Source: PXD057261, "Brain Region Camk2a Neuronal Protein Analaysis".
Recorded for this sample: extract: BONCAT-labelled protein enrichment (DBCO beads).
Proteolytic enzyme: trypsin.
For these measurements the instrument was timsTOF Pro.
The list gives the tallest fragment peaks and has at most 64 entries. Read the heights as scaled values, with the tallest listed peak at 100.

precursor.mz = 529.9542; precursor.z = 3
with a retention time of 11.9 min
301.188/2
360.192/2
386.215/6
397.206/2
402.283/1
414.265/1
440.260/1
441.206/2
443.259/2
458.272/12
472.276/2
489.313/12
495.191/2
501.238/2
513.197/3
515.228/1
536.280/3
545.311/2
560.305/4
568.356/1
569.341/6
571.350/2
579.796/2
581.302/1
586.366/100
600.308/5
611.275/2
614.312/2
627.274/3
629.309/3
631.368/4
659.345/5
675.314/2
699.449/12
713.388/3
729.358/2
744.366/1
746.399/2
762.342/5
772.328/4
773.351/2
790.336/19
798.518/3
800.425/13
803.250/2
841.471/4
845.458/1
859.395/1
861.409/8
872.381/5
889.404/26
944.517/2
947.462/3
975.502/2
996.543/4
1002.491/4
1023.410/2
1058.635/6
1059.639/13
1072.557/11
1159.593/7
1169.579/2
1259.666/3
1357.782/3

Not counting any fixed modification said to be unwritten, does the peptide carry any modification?
Nope.

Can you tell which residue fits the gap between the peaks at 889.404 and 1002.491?
Taking the difference yields 113.087, in agreement with leucine or isoleucine (L/I), residue mass 113.084.

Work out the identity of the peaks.
360.192 = internal PYV; 402.283 = y3; 440.260 = internal PSVR; 489.313 = y4; 513.197 = b5-NH3; 568.356 = y5-H2O; 569.341 = y5-NH3; 586.366 = y5; 627.274 = b6; 699.449 = y6; 762.342 = a7; 772.328 = b7-H2O; 790.336 = b7; 798.518 = y7; 861.409 = a8; 872.381 = b8-NH3; 889.404 = b8; 1002.491 = b9; 1058.635 = y9; 1357.782 = y12

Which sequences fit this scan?
1) DDNGKPYVLPSVRK (confidence 99%)
Apparently also in the isolation window: IM(ox)SIVDPNR (2+, m/z 530.78): 386.215 = y3; 501.238 = y4; 600.308 = y5; 713.388 = y6; 800.425 = y7; 947.462 = y8